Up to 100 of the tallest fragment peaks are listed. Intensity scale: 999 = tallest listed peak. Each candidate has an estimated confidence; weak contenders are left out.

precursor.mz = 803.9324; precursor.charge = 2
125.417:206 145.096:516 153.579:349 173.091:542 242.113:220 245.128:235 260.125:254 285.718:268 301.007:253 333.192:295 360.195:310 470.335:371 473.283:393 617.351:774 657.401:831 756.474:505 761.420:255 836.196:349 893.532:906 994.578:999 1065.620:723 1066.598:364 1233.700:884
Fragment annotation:
* 360.20 = y4+
* 473.28 = y5+ +I
* 657.40 = y7+ +AI
* 756.47 = y8+ +V
* 893.53 = y9+ +H
* 994.58 = y10+ +T
* 1065.62 = y11+ +A
* 1233.70 = y13+ +PA
* 617.35 = y13++
* 173.09 = b2+ +TA
* 260.13 = b3+ +S
* 242.11 = b3-H2O+
* 145.10 = a2+
Potential peptides:
1) TASNPAATHVAIIGAGR (0.99)
Modified residues: none | Calculated mass: 1605.8587 Da | Mass error: -5.3 ppm | Protein's organism: Nitrospira moscoviensis

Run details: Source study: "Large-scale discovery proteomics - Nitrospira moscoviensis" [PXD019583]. Taxon: Nitrospira moscoviensis. Recorded for this sample: run type: fraction series; strain: M-1; genome: NZ_CP011801.1; material: cells; medium: NOB mineral salts medium with nitrite; setting: membrane bioreactor, steady state; extract: soluble protein fraction, high pH reversed-phase fractionated; fraction: high pH fraction 5. Enzymatic digestion was performed using trypsin. Recorded on Q Exactive.